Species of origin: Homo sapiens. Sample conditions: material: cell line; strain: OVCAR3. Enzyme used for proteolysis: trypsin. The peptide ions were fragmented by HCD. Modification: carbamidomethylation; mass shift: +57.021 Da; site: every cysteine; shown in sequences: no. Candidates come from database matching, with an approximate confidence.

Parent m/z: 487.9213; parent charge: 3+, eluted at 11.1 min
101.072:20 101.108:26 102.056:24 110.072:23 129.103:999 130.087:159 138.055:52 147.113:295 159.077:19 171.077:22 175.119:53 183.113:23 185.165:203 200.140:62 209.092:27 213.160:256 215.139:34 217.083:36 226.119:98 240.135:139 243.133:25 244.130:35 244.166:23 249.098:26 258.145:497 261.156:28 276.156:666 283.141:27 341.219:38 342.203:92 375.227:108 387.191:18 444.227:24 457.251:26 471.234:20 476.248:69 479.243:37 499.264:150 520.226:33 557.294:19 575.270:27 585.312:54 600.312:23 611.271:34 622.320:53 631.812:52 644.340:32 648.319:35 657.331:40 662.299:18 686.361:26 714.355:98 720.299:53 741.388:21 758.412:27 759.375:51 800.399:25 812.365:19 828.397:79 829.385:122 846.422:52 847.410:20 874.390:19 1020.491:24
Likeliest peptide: AKIEDEKKDEEK [99%]
Calculated monoisotopic mass: 1460.7359 Da
Precursor error: +4.2 ppm
Order not fixed by the main ion series: A1-K2, E6-K7, D9-E10
Peak annotations: {"101.108": "immonium K", "102.056": "immonium E", "129.103": "y1-H2O", "130.087": "y1-NH3", "147.113": "y1", "183.113": "b2-NH3", "200.140": "b2", "258.145": "y2-H2O", "276.156": "y2", "387.191": "y3-H2O", "444.227": "y7-H2O^2", "520.226": "y4", "557.294": "b5", "575.270": "y9^2", "631.812": "y10^2", "648.319": "y5", "758.412": "y6-H2O", "1020.491": "y8"}